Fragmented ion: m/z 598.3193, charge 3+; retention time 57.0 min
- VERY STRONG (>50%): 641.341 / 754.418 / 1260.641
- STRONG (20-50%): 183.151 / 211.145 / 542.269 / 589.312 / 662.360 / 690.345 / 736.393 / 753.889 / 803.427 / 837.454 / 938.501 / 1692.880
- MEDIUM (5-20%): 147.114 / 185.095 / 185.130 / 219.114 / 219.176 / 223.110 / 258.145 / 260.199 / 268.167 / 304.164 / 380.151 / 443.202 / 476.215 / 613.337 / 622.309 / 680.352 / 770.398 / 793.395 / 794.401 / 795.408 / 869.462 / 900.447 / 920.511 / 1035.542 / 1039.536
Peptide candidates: {"(cam)-NRDVVLTTTFVDDIK": "70%"}
Interpreted peaks: y1 at 147.114, y2 at 260.199, b3 at 443.202, b4 at 542.269, y5 at 589.312, b5 at 641.341, y6 at 736.393, b6 at 754.418, b7-H2O at 837.454, y8 at 938.501, y9 at 1039.536

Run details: Sample source (organism): Homo sapiens. The study compares the glomerular proteome of two forms of C3 glomerulopathy, dense deposit disease and C3 glomerulonephritis, to explain why deposits appear dense only in dense deposit disease. Glomeruli were laser-microdissected from kidney biopsies of patient cases and controls and analysed by label-free LC-MS/MS. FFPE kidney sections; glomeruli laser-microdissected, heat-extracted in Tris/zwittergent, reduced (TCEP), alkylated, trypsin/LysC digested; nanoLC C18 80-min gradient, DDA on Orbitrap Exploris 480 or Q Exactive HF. Recorded for this sample: material: laser-microdissected glomeruli (FFPE kidney biopsy); clinical group: dense deposit disease. Enzyme used for proteolysis: trypsin.